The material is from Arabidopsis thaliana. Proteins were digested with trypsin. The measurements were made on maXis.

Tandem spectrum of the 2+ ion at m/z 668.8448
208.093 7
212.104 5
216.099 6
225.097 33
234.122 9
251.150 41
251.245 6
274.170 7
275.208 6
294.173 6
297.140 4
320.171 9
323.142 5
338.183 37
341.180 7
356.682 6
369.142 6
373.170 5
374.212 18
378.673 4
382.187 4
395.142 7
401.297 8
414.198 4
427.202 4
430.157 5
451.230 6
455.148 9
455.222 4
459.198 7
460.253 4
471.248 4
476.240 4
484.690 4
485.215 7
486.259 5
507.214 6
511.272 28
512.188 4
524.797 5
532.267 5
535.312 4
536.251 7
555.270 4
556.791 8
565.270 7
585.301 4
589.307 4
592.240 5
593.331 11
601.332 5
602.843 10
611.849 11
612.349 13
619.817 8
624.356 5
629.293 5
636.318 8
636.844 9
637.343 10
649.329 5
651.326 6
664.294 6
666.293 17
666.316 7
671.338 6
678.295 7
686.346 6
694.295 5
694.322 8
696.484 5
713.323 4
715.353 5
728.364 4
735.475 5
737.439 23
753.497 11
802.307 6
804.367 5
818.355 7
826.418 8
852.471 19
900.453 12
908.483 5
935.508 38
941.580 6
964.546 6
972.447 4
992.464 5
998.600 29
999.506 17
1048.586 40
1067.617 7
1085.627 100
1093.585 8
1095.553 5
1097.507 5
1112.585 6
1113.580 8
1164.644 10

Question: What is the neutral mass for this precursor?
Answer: The m/z less the proton mass (1.00728), all multiplied by 2, is 1335.675 Da.

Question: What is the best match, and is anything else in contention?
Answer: {"SHLM(ox)DLLHAQR": 0.99}

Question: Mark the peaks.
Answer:
  225.10 b(2)
  320.17 b(3)-H2O
  338.18 b(3)
  374.21 y(3)
  485.22 b(4)
  511.27 y(4)
  524.80 y(9)-CH4SO++
  556.79 y(9)++
  624.36 y(5)
  636.84 p-CH4SO++
  637.34 p-CH4SO++ 13C
  649.33 b(6)-CH4SO
  713.32 b(6)
  737.44 y(6)
  826.42 b(7)
  852.47 y(7)
  935.51 y(8)-CH4SO
  999.51 y(8)
  1048.59 y(9)-CH4SO
  1095.55 y(9)-NH3
  1112.59 y(9)
  1113.58 y(9) 13C
Apparently also in the isolation window: LHSGSTGPVVIIR, 2+, precursor 668.39. Ions: b(2) 251.15, y(7) 753.50, y(9) 941.58, y(10) 998.60, y(11) 1085.63